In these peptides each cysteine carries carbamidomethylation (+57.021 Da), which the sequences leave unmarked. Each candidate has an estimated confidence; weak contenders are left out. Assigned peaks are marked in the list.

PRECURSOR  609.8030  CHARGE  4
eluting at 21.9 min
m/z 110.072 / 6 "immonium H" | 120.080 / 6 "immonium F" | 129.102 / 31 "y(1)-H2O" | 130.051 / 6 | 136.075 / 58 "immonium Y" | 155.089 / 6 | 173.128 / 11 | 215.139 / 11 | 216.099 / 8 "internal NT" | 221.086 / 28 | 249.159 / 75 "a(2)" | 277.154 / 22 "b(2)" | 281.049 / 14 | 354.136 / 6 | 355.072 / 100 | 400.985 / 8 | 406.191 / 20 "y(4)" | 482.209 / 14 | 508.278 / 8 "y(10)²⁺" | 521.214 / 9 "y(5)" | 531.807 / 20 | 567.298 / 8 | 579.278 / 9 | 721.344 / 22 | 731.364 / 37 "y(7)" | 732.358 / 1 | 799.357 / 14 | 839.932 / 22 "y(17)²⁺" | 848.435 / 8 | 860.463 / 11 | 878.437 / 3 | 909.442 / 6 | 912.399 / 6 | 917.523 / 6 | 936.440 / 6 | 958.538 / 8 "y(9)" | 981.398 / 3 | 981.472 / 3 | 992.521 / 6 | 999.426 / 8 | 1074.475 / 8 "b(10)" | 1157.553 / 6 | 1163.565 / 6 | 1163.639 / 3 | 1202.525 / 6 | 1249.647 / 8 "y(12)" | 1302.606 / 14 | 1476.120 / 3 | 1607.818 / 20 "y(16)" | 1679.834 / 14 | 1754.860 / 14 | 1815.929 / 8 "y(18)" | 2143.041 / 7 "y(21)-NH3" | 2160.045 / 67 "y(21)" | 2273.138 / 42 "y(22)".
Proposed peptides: {"YLNTEHAGGMLSFGVKPIDSGDK": "99%"}
Modifications: none | Matched intensity: 54% | Bonds covered: 12 of 22 | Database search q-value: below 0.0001 | Neutral mass: 2435.183 Da

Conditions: Cells lysed, protein cleaned on 1D SDS-PAGE gel, trypsin digestion; nanoLC C18, 45 min gradient, TripleTOF 6600plus in SWATH mode, spectral library from gel slices. Sample conditions: organism: Schwanniomyces etchellsii; strain: CECT 11406; material: yeast cells. The digestion used trypsin. Recorded on TripleTOF 6600+.